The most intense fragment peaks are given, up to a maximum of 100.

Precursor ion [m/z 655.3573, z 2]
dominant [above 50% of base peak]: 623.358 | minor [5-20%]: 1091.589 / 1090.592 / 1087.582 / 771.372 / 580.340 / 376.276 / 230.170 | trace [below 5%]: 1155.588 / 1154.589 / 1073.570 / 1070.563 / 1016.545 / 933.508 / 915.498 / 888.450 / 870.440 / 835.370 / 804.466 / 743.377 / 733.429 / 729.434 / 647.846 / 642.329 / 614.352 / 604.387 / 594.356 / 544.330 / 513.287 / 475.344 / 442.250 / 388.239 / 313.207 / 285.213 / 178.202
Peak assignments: 230.170: cleaved tag, 376.276: y1, 442.250: b2-CH4SO, 475.344: y2, 513.287: b3-CH4SO, 604.387: y3, 623.358: p-CH4SO^2+, 642.329: b4-CH4SO, 733.429: y4, 771.372: b5-CH4SO, 804.466: y5, 835.370: b5, 870.440: b6-CH4SO, 915.498: y6-H2O, 933.508: y6
Possible peptides:
* [+229.1629]-M[+15.9949]EAEEVK[+229.1629] (90%)
Modifications: a TMT 6/10/11-plex tag on the N-terminus, oxidation on M1 and a TMT 6/10/11-plex tag on K7 | Chemical formula: C50[13C]8H98N10[15N]2O19S | Theoretical neutral mass: 1308.7001 Da | Precursor error: -0.0 ppm | Backbone bonds with an ion: 6 of 6 | Species: Mus musculus | Observed mass: 1308.700 Da

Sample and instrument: The sample comes from Mus musculus. Liver lysed in 8 M urea/TEAB, digested with LysC and trypsin, TMT 10-plex labelled, basic pH reverse-phase fractionation into 24 fractions, each run 2 h on Easy nLC 1200 with Orbitrap Fusion Lumos, HCD MS2. Sample details: run type: fraction series; material: liver; genotype: Hlcs floxed; time: 24 h fasted; tmt mix: eGFP-injected control and iCre-injected Hlcs liver knockout; fraction: 6. The proteins underwent trypsin digestion. Setup: Orbitrap Fusion Lumos, HCD.